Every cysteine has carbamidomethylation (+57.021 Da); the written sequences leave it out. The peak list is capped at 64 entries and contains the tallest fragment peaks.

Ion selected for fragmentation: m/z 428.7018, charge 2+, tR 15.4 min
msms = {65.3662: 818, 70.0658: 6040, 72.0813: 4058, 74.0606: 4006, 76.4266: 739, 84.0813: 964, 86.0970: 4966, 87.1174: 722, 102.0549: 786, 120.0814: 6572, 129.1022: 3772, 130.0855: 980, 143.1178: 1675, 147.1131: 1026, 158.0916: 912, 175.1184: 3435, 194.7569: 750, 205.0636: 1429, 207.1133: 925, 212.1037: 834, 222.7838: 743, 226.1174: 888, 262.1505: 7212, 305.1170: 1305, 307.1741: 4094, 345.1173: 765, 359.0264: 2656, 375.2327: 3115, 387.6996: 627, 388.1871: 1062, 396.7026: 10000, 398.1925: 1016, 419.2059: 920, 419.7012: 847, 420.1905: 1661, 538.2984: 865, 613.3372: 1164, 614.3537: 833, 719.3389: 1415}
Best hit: M(ox)GNYISR
Confidence in the match: secure
Formula: C35H57N11O12S
Calculated monoisotopic mass: 855.3909 Da
Backbone bonds with an ion: 5 of 6
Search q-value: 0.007
Protein's organism: Psylliodes chrysocephalus
Observed mass: 855.389 Da
Order not shown by the fragments: M1-G2
Explained peaks: 396.7026 is precursor-CH4SO²⁺, 262.1505 is y2, 86.0970 is immonium L/I, 175.1184 is y1, 375.2327 is y3, 420.1905 is precursor-NH3²⁺, 205.0636 is b2, 158.0916 is y1-NH3, 538.2984 is y4

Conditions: Sample source (organism): Psylliodes chrysocephalus. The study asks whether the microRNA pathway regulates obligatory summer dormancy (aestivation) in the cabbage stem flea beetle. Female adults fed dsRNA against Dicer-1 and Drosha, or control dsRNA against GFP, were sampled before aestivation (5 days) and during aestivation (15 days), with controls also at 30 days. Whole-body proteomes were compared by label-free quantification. Experimental condition: material: whole body, adult females (pool of 4). Protein cleavage by trypsin. Instrument: Q Exactive, HCD.